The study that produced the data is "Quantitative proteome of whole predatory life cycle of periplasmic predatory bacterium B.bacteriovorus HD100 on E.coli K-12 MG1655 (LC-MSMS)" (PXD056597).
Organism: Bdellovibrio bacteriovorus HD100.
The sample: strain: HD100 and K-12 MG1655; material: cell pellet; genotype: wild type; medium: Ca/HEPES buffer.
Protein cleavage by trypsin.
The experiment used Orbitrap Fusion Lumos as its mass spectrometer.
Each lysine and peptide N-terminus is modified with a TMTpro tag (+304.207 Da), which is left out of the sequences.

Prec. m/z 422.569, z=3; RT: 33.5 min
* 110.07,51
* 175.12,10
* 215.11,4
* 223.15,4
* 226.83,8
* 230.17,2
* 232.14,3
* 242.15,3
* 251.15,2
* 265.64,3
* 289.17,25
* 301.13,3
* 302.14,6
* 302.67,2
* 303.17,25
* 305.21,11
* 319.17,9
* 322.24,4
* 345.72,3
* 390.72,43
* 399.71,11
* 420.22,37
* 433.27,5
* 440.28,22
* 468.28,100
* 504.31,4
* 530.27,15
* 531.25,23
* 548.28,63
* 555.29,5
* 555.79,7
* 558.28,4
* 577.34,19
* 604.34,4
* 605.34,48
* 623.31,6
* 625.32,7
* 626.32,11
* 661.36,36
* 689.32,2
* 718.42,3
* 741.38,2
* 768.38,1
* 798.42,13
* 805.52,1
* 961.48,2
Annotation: 175.12 = y1 +R | 232.14 = y2 +G | 319.17 = y3 +S | 420.22 = y4 +T | 548.28 = y5 +Q | 661.36 = y6 +I | 798.42 = y7 +H | 399.71 = y7++ | 468.28 = b1 +Y | 605.34 = b2 +H | 303.17 = b2++ | 718.42 = b3 +I | 215.11 = y2-NH3 | 302.14 = y3-NH3 | 530.27 = y5-H2O | 531.25 = y5-NH3 | 265.64 = y5-H2O++ | 440.28 = a1 | 577.34 = a2 | 223.15 = internal HI-CO | 242.15 = internal IQ | 251.15 = internal HI | 110.07 = immonium H | 305.21 = intact tag
Interpretation: YHIQTSGR 99%
Modifications: only the fixed ones | Molecular formula: C49[13C]7H89N15[15N]2O16 | Bond coverage: 7 of 7 | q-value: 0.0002 | From protein: Fused isobutyryl-CoA mutase (icmF, Q6MLZ8) | Order not fixed by the main ion series: none